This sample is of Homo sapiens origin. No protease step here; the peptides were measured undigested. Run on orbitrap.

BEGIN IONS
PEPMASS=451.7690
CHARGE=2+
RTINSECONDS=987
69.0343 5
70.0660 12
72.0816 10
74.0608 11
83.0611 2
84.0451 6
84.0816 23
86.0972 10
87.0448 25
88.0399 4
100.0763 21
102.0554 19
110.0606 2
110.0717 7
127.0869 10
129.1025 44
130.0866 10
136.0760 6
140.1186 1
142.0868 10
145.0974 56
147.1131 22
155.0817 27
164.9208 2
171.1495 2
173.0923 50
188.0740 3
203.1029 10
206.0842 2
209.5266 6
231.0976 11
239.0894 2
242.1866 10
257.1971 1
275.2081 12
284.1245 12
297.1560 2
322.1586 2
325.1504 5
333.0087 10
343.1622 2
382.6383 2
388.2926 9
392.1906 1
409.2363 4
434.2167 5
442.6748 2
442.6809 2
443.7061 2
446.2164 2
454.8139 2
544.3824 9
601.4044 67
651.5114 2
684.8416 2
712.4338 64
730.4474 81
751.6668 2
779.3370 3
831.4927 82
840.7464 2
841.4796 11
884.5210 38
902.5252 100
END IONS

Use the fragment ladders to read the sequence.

The precursor, m/z 451.7690 with charge state 2+, has neutral mass 901.523 Da.

Here is the y series, read from the C-terminus and starting from water plus a proton (19.018):
y1 147.1131: +128.0953 = K
y2 275.2081: +128.0950 = K
y3 388.2926: +113.0845 = L/I
y(n) 544.3824: +156.0898 = a gap (could be R, or G + V, in either order)
y(n) 601.4044: +57.0220 = G
y(n) 730.4474: +129.0430 = E
y(n) 831.4927: +101.0453 = T
Last y -> MH+ (whole peptide): 71.04 = A

That gives ATEG{156.0898}LKK; these steps do not settle the rest. L is written for L/I.

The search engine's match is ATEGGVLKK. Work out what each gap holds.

GV weighs 156.090, for the gap of 156.0898.
Total: 901.523 Da calculated, 901.523 Da from the precursor.

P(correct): 99%
Peaks accounted for: y1+ +K at 147.1131 | y2+ +K at 275.2081 | y3+ +L at 388.2926 | y5+ +GV at 544.3824 | y6+ +G at 601.4044 | y7+ +E at 730.4474 | y8+ +T at 831.4927 | b2+ +AT at 173.0923 | y1-H2O+ at 129.1025 | y1-NH3+ at 130.0866 | y2-H2O+ at 257.1971 | y7-H2O+ at 712.4338 | b2-H2O+ at 155.0817 | b3-H2O+ at 284.1245 | a2+ at 145.0974 | int. TE-CO at 203.1029 | int. TE at 231.0976 | int. LK at 242.1866 | int. EGGV at 343.1622 | imm V at 72.0816 | imm T at 74.0608 | imm E-H2O at 84.0451 | imm K-NH3 at 84.0816 | imm L/I at 86.0972 | imm E at 102.0554